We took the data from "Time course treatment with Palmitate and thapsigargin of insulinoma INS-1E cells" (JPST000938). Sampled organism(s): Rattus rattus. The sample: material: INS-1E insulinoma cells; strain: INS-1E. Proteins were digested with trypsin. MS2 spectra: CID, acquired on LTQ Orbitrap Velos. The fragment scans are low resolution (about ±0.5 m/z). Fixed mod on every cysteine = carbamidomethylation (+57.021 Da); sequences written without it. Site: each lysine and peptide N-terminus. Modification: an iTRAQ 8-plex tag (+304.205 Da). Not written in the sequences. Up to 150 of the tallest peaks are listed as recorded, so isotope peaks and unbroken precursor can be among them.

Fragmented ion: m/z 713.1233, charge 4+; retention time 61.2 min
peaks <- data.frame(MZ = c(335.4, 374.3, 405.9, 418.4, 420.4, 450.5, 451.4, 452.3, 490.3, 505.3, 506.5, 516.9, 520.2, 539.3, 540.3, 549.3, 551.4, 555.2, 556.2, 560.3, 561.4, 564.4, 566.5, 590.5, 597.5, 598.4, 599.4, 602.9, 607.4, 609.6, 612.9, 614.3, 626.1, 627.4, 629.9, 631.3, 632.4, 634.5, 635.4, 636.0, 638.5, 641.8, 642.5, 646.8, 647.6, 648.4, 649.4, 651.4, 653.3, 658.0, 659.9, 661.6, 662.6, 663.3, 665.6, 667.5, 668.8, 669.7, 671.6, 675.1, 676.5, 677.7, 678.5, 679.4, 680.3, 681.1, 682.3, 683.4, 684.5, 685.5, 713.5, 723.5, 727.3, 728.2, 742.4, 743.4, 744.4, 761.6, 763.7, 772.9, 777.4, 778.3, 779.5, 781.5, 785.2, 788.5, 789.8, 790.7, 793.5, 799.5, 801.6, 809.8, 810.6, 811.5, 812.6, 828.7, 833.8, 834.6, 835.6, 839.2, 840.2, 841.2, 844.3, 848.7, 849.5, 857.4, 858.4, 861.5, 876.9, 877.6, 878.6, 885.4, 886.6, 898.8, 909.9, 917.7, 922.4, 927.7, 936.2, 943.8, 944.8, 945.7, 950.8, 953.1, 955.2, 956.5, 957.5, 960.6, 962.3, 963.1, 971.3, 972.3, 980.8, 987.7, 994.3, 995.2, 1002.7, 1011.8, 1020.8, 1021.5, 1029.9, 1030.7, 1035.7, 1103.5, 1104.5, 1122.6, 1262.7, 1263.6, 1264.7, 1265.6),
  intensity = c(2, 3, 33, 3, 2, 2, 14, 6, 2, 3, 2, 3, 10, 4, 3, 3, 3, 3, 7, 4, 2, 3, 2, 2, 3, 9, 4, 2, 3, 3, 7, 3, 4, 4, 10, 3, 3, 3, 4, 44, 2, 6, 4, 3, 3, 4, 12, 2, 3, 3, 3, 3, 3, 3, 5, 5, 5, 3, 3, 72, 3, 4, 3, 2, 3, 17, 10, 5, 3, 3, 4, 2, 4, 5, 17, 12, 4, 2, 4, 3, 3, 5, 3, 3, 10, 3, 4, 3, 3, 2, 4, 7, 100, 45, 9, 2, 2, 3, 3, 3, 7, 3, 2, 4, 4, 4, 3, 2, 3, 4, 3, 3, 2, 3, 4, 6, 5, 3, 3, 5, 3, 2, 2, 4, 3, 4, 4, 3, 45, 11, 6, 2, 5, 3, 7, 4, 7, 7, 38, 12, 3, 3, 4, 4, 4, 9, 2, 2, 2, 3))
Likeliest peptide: SAPSYLDSATRDPSTSVPDFK (99%)
Modified residues: only the fixed ones
Error: -2.2 ppm
Matched intensity: 34%
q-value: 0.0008
Precursor neutral mass: 2848.464 Da
Residues whose order the peaks leave open: S1-Y5, L6-T10, R11-D12, P13-V17, P18-D19
Marked peaks:
y4	810.6
b16-H2O++	962.3
y4 isotope	811.5
y16++ or b17++	1020.8
y4++ or b5++	405.9
y16+++	681.1
y1	451.4
b7-NH3	1021.5
b10++	649.4
b12++	785.2
y2	598.4
y2 isotope	599.4